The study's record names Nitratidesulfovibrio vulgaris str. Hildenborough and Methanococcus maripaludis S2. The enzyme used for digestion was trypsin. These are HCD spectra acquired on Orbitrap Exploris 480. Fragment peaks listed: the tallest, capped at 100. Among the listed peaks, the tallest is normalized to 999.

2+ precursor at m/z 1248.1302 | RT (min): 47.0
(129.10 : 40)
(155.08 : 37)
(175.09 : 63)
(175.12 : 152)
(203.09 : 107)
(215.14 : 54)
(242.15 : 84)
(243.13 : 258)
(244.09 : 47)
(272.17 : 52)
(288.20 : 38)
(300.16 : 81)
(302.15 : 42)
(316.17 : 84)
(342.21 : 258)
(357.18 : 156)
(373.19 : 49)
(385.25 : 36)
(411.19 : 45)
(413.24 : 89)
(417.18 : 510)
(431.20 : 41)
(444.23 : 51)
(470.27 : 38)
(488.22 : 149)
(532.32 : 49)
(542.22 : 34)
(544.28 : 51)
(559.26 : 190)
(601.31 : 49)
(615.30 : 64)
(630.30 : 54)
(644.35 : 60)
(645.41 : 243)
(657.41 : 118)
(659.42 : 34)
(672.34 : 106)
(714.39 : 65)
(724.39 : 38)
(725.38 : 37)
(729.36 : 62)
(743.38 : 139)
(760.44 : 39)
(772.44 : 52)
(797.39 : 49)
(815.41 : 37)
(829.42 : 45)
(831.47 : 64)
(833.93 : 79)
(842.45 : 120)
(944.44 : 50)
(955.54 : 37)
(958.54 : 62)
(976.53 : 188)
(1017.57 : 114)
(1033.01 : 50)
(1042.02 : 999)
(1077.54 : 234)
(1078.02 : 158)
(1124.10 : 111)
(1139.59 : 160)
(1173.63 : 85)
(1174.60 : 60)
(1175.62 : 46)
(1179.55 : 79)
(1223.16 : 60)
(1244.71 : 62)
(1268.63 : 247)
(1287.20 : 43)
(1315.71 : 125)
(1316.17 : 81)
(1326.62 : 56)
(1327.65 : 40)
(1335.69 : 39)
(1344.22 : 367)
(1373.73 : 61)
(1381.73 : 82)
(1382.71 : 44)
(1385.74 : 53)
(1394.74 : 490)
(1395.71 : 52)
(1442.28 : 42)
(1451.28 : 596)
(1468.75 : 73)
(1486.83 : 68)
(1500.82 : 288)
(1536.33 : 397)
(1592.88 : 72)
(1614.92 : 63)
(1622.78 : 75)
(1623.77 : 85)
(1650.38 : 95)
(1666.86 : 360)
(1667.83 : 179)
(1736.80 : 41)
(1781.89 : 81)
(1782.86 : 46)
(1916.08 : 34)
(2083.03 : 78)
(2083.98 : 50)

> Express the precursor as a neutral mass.
Mass (neutral) 2494.246 Da, computed as (m/z − 1.00728) × 2.

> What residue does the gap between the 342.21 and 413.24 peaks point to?
Taking the difference yields 71.03, in agreement with alanine (A), residue mass 71.04.

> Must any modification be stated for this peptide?
Modifications to report: none.

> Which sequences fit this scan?
IEVAPGFDPTSIEYGFDAAQVLR [near certain, 99%]

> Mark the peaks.
y19 2+ = 1042.02 | int. PGFD = 417.18 | y15 = 1666.86 | b2 = 243.13 | b3 = 342.21 | y11 = 1268.63 | y20 2+ = 1077.54 | y9 = 976.53 | y10 = 1139.59 | y1 = 175.12 | y6 = 657.41 | b4 = 413.24 | y12 = 1381.73 | y16 = 1781.89 | int. EVA = 300.16 | y15 2+ = 833.93 | y19 = 2083.03 | y13 = 1468.75 | b7 = 714.39 | a2 = 215.14 | y7 = 772.44 | y19-H2O 2+ = 1033.01 | int. APGF = 373.19 | b8 = 829.42 | int. PGF = 302.15 | y2 = 288.20 | a4 = 385.25
Apparently also in the isolation window: AMLQDIAVLTGGQVVSEDMGIKLENISVADLGTAKR (3+, m/z 1248.34): b2 = 203.09 | b3 = 316.17 | b4 = 444.23 | y5 = 532.32 | b5 = 559.26 | y6 = 645.41 | b6 = 672.34 | b7 = 743.38 | y7 = 760.44 | y8 = 831.47 | b8 = 842.45 | y10 = 1017.57 | y12 = 1244.71 | y14 = 1486.83 | y15 = 1614.92 | y18 = 1916.08